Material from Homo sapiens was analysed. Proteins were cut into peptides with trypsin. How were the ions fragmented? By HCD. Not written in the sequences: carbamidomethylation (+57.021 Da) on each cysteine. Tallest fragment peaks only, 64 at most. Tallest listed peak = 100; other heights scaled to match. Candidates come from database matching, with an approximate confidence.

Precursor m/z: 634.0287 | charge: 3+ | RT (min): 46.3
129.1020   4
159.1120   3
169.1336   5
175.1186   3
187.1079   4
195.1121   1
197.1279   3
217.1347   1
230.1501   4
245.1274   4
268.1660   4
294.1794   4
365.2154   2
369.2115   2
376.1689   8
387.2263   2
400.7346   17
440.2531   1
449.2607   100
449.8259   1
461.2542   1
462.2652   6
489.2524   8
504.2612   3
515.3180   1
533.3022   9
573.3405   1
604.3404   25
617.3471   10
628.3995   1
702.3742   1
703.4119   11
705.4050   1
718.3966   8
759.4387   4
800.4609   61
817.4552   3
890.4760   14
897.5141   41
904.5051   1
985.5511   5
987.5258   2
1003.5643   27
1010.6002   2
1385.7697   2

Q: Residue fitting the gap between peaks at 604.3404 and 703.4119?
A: gap=99.0715; residue=valine (V); residue mass=99.0684

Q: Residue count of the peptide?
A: Peptide length = 18 residues.

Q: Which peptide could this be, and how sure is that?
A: VSVTKPFMLPPVAASSLR
Confidence in the match: 99%

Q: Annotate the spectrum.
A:
- a2, 159.11
- PV-CO internal, 169.13
- y1, 175.12
- b2, 187.11
- PP internal, 195.11
- PV internal, 197.13
- PF-CO internal, 217.13
- TK internal, 230.15
- PF internal, 245.13
- b3-H2O, 268.17
- PPV internal, 294.18
- PPVA internal, 365.22
- b4-H2O, 369.21
- PFM internal, 376.17
- b4, 387.23
- y8(2+), 400.73
- y9-H2O(2+), 440.25
- y9(2+), 449.26
- y4, 462.27
- PFML internal, 489.25
- KPFM internal, 504.26
- b5, 515.32
- y5, 533.30
- y6, 604.34
- y7, 703.41
- b7, 759.44
- y8, 800.46
- b8, 890.48
- y9, 897.51
- b9-H2O, 985.55
- b9, 1003.56
- y10, 1010.60
- y13, 1385.77

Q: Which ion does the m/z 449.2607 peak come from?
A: The ion at m/z 449.2607 is y9(2+), corresponding to the last 9 residues (PPVAASSLR), charge 2+.